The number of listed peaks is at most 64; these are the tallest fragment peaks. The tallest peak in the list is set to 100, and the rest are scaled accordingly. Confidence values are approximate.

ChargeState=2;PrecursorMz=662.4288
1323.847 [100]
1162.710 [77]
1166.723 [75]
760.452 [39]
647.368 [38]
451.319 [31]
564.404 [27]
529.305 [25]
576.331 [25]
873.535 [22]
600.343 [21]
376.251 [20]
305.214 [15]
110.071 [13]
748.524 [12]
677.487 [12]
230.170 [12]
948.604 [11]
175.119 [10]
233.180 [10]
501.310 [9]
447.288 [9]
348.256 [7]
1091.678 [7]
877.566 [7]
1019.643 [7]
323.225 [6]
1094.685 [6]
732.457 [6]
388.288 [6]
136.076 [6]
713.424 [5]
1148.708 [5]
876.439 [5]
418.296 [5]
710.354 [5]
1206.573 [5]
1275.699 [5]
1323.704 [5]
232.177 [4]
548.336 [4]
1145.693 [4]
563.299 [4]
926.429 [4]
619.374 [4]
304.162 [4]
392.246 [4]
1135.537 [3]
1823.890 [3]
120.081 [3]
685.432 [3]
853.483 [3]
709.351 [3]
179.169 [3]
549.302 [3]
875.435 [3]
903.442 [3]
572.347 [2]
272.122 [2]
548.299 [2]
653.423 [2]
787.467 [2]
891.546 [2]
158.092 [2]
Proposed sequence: (+304.21)-AAEAILK(+304.21)
Posterior probability: 0.50
Not ruled out: (+304.21)-AAEALLK(+304.21) [0.50]
Peaks accounted for for the leading candidate:
- 272.122: internal AEA
- 305.214: whole tag
- 348.256: a1
- 376.251: b1
- 447.288: b2
- 451.319: y1
- 548.336: a3
- 564.404: y2
- 576.331: b3
- 619.374: a4
- 647.368: b4
- 653.423: precursor-H2O^2
- 677.487: y3
- 732.457: a5
- 748.524: y4
- 760.452: b5
- 873.535: b6
- 877.566: y5
- 948.604: y6
- 1323.847: precursor

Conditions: Species of origin: Rattus norvegicus. The sample: material: hippocampus; time: aged (70 weeks old at start); tmt mix: ethanol gavage and water gavage rats; fraction: 17. Protease: trypsin. Instrument used: Q Exactive HF.